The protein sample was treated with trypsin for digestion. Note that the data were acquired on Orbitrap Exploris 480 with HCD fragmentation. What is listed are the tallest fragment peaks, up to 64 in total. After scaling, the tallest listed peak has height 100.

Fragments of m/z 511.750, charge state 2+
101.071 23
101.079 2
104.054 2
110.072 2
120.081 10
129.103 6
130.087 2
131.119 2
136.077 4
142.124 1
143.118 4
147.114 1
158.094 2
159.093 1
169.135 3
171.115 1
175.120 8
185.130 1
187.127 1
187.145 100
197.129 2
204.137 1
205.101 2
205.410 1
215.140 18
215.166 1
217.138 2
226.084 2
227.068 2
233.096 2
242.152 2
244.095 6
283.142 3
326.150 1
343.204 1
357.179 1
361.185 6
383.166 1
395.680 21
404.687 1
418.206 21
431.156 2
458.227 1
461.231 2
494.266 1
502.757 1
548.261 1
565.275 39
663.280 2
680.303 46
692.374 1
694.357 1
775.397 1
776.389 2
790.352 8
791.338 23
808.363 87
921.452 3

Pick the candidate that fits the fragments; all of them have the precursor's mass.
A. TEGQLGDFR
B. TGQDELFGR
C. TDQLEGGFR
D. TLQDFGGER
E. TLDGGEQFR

The answer is D, TLQDFGGER. Matched b and y ion counts: 3 for A, 3 for B, 6 for C, 13 for D and 6 for E.

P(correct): 99%
Peak assignments:
ion	m/z
y1	175.120
y3	361.185
y4	418.206
y5	565.275
y5²⁺	283.142
y6	680.303
y7	808.363
y7²⁺	404.687
y8	921.452
y8²⁺	461.231
b2	215.140
b3	343.204
b4	458.227
y1-NH3	158.094
y6-NH3	663.280
y7-H2O	790.352
y7-NH3	791.338
y7-H2O²⁺	395.680
b2-H2O	197.129
a2	187.145
int. LQ	242.152
int. QD	244.095
int. LQD	357.179
imm(Q)	101.071
imm(F)	120.081